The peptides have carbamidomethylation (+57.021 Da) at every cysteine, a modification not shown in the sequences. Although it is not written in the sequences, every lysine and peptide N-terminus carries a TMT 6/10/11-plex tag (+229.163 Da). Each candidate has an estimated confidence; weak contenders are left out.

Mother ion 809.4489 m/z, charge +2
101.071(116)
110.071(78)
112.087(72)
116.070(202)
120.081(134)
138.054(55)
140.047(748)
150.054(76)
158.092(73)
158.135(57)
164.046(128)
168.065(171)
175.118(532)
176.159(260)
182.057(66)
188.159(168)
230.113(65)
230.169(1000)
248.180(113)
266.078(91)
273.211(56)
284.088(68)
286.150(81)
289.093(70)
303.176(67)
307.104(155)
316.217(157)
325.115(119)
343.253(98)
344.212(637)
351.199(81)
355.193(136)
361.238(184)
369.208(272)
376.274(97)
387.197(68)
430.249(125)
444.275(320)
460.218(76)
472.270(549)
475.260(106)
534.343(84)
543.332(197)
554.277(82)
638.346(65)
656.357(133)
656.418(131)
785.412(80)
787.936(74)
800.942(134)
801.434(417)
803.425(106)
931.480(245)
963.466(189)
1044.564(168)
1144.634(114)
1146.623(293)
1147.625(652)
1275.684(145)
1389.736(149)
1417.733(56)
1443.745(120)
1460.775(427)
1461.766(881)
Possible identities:
  NQPSFQLVATQR (firm, 99%)
Mods: only the fixed ones
Chemical formula: C68[13C]4H117N20[15N]O21
Theoretical neutral mass: 1616.8837 Da
Share of listed intensity explained: 40%
Protein: Probable cytosolic iron-sulfur protein assembly protein CIAO1 homolog (v1g226592, A7RWD2)
Organism: Nematostella vectensis
Precursor neutral mass: 1616.883 Da
Marked peaks: cleaved tag (230.169) | b1 (344.212) | b2 (472.270) | y1 (175.118) | a2 (444.275) | y10 (1146.623) | b6 (931.480) | b7 (1044.564) | a1 (316.217) | imm F (120.081) | b4 (656.357) | imm Q (101.071) | y4 (475.260) | b5 (803.425) | y2-NH3 (286.150) | b5-H2O (785.412) | internal QPSF (460.218) | y1-NH3 (158.092) | imm R-NH3 (112.087) | y3-NH3 (387.197) | y2 (303.176) | b4-H2O (638.346)

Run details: organism=Nematostella vectensis. The proteins underwent trypsin digestion. What were the spectra measured on? Q Exactive.